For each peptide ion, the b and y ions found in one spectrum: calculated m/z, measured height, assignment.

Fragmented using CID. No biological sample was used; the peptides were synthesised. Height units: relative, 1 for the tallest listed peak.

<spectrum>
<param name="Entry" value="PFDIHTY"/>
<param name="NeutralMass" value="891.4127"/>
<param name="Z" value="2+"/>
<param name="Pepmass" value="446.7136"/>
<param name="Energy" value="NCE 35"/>
<mz_array>182.081 245.128 283.129 305.653 356.177 360.155 398.187 420.188 473.239 533.272 610.298 648.299 711.346 795.367</mz_array>
<intensity_array>0.29 0.28 0.56 0.26 1.00 0.41 0.02 0.12 0.07 0.21 0.59 0.75 0.10 0.32</intensity_array>
<ion>"y1" "b2" "y2" "b5(2+)" "b6(2+)" "b3" "y6(2+)" "y3" "b4" "y4" "b5" "y5" "b6" "y6"</ion>
</spectrum>

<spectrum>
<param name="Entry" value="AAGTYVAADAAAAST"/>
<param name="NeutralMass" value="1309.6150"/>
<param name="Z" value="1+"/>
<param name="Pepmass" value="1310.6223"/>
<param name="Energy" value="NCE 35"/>
<mz_array>563.282 634.320 677.310 705.357 748.347 820.384 847.416 891.421 962.458 1010.479 1033.495 1104.532 1191.564</mz_array>
<intensity_array>0.03 0.05 0.04 0.06 0.04 0.09 0.10 0.18 0.39 0.01 0.62 1.00 0.55</intensity_array>
<ion>"b6" "b7" "y8" "b8" "y9" "b9" "y10" "b10" "b11" "y11" "b12" "b13" "b14"</ion>
</spectrum>

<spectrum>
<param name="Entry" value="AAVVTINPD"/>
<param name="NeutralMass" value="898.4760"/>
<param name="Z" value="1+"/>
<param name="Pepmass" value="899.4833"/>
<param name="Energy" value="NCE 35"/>
<mz_array>341.218 345.140 442.266 458.225 555.350 559.272 658.341 669.393 757.409 766.446 828.446</mz_array>
<intensity_array>0.05 0.03 0.08 0.02 0.39 0.09 0.20 1.00 0.01 0.39 0.05</intensity_array>
<ion>"b4" "y3" "b5" "y4" "b6" "y5" "y6" "b7" "y7" "b8" "y8"</ion>
</spectrum>

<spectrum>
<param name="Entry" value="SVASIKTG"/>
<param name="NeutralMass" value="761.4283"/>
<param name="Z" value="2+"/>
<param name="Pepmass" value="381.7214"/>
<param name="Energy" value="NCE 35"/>
<mz_array>177.087 187.108 258.145 288.671 305.182 344.205 345.177 418.266 458.261 505.298 576.335 586.356</mz_array>
<intensity_array>0.03 0.38 0.07 0.02 0.03 0.01 0.03 0.05 0.03 0.14 1.00 0.04</intensity_array>
<ion>"y2" "b2" "b3" "y6(2+)" "y3" "b7(2+)" "b4" "y4" "b5" "y5" "y6" "b6"</ion>
</spectrum>

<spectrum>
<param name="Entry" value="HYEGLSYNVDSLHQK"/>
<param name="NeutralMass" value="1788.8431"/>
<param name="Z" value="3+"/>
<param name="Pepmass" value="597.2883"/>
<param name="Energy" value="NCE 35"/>
<mz_array>275.171 301.130 306.677 344.158 364.190 412.230 413.725 425.690 430.172 470.746 482.712 487.194 525.314 532.246 552.278 600.278 612.346 633.275 652.336 680.846 687.310 689.817 727.373 745.368 758.347 822.376 826.442 850.373 940.485 964.416 1063.484 1103.548 1178.511 1190.580 1265.543 1360.686 1378.627</mz_array>
<intensity_array>0.09 0.15 0.09 0.02 0.08 0.22 0.12 0.03 0.03 0.10 0.06 0.05 0.09 0.21 0.14 0.09 0.24 0.04 0.02 0.09 0.45 0.03 1.00 0.41 0.42 0.12 0.52 0.22 0.19 0.36 0.04 0.03 0.05 0.02 0.01 0.01 0.04</intensity_array>
<ion>"y2" "b2" "y5(2+)" "b6(2+)" "y6(2+)" "y3" "y7(2+)" "b7(2+)" "b3" "y8(2+)" "b8(2+)" "b4" "y4" "b9(2+)" "y9(2+)" "b5" "y5" "b11(2+)" "y11(2+)" "y12(2+)" "b6" "b12(2+)" "y6" "y13(2+)" "b13(2+)" "b14(2+)" "y7" "b7" "y8" "b8" "b9" "y9" "b10" "y10" "b11" "y12" "b12"</ion>
</spectrum>

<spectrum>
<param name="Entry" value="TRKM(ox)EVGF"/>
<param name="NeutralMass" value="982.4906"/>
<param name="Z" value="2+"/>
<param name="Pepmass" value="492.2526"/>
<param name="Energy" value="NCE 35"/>
<mz_array>166.086 223.108 322.176 331.668 363.678 381.202 386.251 409.713 451.219 598.254 662.329 761.397 818.419</mz_array>
<intensity_array>0.29 0.35 0.18 0.12 0.12 1.00 0.18 0.76 0.41 0.12 0.24 0.24 0.12</intensity_array>
<ion>"y1" "y2" "y3" "b5(2+)" "y6(2+)" "b6(2+)" "b3" "b7(2+)" "y4" "y5" "b5" "b6" "b7"</ion>
</spectrum>

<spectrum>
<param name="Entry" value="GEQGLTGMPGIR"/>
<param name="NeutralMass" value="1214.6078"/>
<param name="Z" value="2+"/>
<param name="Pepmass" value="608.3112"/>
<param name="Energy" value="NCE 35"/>
<mz_array>187.071 315.130 345.224 372.151 442.277 485.235 515.279 573.318 586.283 630.339 643.305 731.387 774.345 844.471 901.492 1029.551 1041.503</mz_array>
<intensity_array>0.02 0.02 0.01 0.03 0.40 0.12 1.00 0.11 0.16 0.28 0.07 0.31 0.22 0.03 0.09 0.06 0.04</intensity_array>
<ion>"b2" "b3" "y3" "b4" "y4" "b5" "y10(2+)" "y5" "b6" "y6" "b7" "y7" "b8" "y8" "y9" "y10" "b11"</ion>
</spectrum>

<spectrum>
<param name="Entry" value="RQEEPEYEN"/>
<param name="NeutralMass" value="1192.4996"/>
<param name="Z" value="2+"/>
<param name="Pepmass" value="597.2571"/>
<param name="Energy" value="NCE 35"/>
<mz_array>262.103 272.130 385.177 414.210 425.167 466.709 531.230 543.252 554.209 640.305 651.262 769.348 780.305 932.411 1061.453</mz_array>
<intensity_array>0.06 0.01 0.01 0.03 0.19 0.12 1.00 0.56 0.08 0.02 0.41 0.29 0.03 0.37 0.38</intensity_array>
<ion>"y2" "b4(2+)" "b6(2+)" "b3" "y3" "b7(2+)" "b8(2+)" "b4" "y4" "b5" "y5" "b6" "y6" "b7" "b8"</ion>
</spectrum>

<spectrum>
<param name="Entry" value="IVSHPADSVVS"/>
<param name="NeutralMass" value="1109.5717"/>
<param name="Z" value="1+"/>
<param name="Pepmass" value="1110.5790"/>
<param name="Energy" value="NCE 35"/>
<mz_array>437.251 577.283 605.341 674.336 720.367 807.400 811.394 898.427 906.468 1005.536</mz_array>
<intensity_array>0.05 0.01 0.03 0.20 0.20 0.12 0.05 0.12 0.44 1.00</intensity_array>
<ion>"b4" "y6" "b6" "y7" "b7" "b8" "y8" "y9" "b9" "b10"</ion>
</spectrum>

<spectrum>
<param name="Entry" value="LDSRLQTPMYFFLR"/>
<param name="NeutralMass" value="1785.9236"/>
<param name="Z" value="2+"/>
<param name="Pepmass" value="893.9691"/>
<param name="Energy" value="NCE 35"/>
<mz_array>779.914 876.444 973.496 1074.544 1315.687</mz_array>
<intensity_array>1.00 0.02 0.03 0.02 0.01</intensity_array>
<ion>"y12(2+)" "y6" "y7" "y8" "y10"</ion>
</spectrum>

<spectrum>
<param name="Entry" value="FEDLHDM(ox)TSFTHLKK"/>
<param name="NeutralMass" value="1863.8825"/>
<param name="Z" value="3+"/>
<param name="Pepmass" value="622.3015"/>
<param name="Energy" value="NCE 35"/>
<mz_array>263.179 275.208 277.118 313.703 379.161 387.237 388.292 392.145 430.753 452.679 481.277 503.203 505.229 525.351 546.719 554.795 612.308 626.398 642.288 670.777 680.838 737.380 739.306 757.315 773.467 794.893 795.848 859.896 860.499 904.351 961.547 1005.398 1092.430</mz_array>
<intensity_array>0.01 0.02 0.13 0.02 0.03 0.03 0.04 0.16 0.02 0.02 0.04 0.04 0.06 0.07 0.04 0.12 0.08 0.02 0.05 0.01 0.32 0.19 0.12 0.10 0.13 1.00 0.45 0.39 0.30 0.02 0.02 0.02 0.02</intensity_array>
<ion>"y4(2+)" "y2" "b2" "y5(2+)" "b6(2+)" "y6(2+)" "y3" "b3" "y7(2+)" "b7(2+)" "y8(2+)" "b8(2+)" "b4" "y4" "b9(2+)" "y9(2+)" "y10(2+)" "y5" "b5" "b11(2+)" "y11(2+)" "y12(2+)" "b12(2+)" "b6" "y6" "y13(2+)" "b13(2+)" "b14(2+)" "y7" "b7" "y8" "b8" "b9"</ion>
</spectrum>